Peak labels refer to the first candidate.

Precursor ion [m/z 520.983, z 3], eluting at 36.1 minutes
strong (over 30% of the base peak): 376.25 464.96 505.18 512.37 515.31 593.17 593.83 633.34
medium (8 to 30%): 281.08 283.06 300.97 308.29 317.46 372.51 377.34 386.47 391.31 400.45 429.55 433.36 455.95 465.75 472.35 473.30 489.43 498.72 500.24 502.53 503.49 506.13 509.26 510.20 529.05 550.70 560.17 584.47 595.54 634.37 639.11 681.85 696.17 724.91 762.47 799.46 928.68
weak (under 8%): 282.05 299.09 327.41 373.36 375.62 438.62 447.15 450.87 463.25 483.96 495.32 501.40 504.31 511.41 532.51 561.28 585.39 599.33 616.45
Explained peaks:
- y(1)+, 376.25
- y(2)+, 505.18
- y(3)+, 633.34
- y(4)+, 762.47
- b(3)+, 599.33
- b(5)+, 799.46
- b(5)++, 400.45
- b(6)+, 928.68
- b(6)++, 464.96
- b(7)++, 529.05
- b(8)++, 593.83
- b(6)-H2O++, 455.95
- b(8)-H2O++, 584.47
- prec-H2O+++, 515.31
- y(2)+ iso1, 506.13
- y(3)+ iso1, 634.37
Match: K(+229.16)LQSLEQEK(+229.16) 60%; (+229.16)-KLQSLEQEK(+229.16) 15%; something else 25%
Too few site-determining ions to place the modification firmly.
Observed mass: 1559.927 Da

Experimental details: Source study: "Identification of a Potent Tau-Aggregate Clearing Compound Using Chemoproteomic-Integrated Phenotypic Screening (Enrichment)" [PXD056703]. The sample under study is from Homo sapiens. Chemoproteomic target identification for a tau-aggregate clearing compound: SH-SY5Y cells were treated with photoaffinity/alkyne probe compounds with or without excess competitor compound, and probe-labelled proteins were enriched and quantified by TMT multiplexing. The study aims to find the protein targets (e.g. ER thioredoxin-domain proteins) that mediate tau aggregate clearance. The proteins were cleaved with trypsin. Spectra from Orbitrap Fusion Lumos, fragmentation method CID. Fragment tolerance: 0.5 m/z.